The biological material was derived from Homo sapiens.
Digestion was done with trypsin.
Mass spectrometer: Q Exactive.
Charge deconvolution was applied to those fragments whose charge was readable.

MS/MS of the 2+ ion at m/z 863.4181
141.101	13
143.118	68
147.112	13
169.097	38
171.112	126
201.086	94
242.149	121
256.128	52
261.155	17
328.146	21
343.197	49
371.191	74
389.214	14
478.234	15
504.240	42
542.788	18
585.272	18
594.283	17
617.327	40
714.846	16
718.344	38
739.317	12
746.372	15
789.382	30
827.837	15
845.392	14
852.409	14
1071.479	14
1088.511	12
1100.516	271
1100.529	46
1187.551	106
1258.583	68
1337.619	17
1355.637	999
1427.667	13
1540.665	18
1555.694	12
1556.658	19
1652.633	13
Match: AVAEPASPEQELDQNK
Probability: 0.99
Mods: none
Formula: C72H116N20O29
Calculated mass: 1724.8217 Da
Error: -0.0 ppm
Explained intensity: 88%
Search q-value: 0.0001
Species: Homo sapiens
Precursor neutral mass: 1724.822 Da
Cleavage: one end was not made by the enzyme
Peak assignments: y1 (147.11) | y2 (261.16) | y3 (389.21) | y4 (504.24) | y5 (617.33) | y6 (746.37) | y9 (1100.52) | y10 (1187.55) | y10(2+) (594.28) | y11 (1258.58) | y12 (1355.64) | b2 (171.11) | b3 (242.15) | b4 (371.19) | b9 (852.41) | b13 (1337.62) | y10-H2O(2+) (585.27) | a2 (143.12) | a4 (343.20) | internal PA-CO (141.10) | internal PA (169.10) | internal AE (201.09) | internal PAS (256.13)